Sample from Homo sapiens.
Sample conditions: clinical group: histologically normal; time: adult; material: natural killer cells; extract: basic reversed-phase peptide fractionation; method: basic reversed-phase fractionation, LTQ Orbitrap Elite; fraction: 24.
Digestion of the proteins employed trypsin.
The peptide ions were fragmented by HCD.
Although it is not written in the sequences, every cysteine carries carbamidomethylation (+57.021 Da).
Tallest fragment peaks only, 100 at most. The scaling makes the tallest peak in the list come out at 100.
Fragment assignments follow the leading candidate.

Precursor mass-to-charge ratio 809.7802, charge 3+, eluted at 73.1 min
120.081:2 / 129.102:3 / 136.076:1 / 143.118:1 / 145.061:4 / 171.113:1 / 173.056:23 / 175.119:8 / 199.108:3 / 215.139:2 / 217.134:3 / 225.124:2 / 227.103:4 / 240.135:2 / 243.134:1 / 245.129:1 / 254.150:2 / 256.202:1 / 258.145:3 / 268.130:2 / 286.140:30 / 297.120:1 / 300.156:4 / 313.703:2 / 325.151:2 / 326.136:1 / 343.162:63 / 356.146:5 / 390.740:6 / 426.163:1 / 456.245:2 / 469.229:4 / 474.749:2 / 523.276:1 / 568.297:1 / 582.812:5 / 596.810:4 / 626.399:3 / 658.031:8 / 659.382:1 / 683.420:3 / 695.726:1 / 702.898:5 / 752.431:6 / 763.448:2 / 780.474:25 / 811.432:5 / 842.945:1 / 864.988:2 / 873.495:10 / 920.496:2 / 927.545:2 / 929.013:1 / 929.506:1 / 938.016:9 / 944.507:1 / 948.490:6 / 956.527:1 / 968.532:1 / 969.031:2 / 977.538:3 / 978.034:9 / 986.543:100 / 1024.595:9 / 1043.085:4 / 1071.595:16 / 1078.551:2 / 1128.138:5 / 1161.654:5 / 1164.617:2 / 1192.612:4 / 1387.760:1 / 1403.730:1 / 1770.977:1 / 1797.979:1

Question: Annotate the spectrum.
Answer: y1 +R 175.119, y6 626.399, y6^2 313.703, y7 +G 683.420, y8 +P 780.474, y8^2 390.740, y9 +F 927.545, y10 +P 1024.595, y11 +H 1161.654, y12^2 +R 659.382, y13^2 +S 702.898, y14^2 +V 752.431, y16^2 +EL 873.495, y17^2 +E 938.016, y18^2 +P 986.543, y19^2 +L 1043.085, y19^3 695.726, y20^2 +G 1071.595, y21^2 +L 1128.138, b1 +(+43.01)-E 173.056, b2 +L 286.140, b3 +G 343.162, b4 +L 456.245, b12 1403.730, y8-17 763.448, y13-17 1387.760, y16-17^2 864.988, y17-18^2 929.013, y17-17^2 929.506, y18-18^2 977.538, y18-17^2 978.034, b2-18 268.130, b3-18 325.151, a1 145.061, a2 258.145, internal-LG-28 143.118, internal-LG 171.113, internal-PE-28 199.108, internal-EL-28 215.139, internal-PF-28 217.134, internal-EL-18 225.124, internal-PE 227.103, internal-EL 243.134, internal-PF 245.129, internal-PEE 356.146, internal-LPEE 469.229, internal-PEELV 568.297, immonium F 120.081

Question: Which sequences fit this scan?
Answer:
1. (+43.01)-ELGLPEELVSRHPFPGPGLAIR: near certain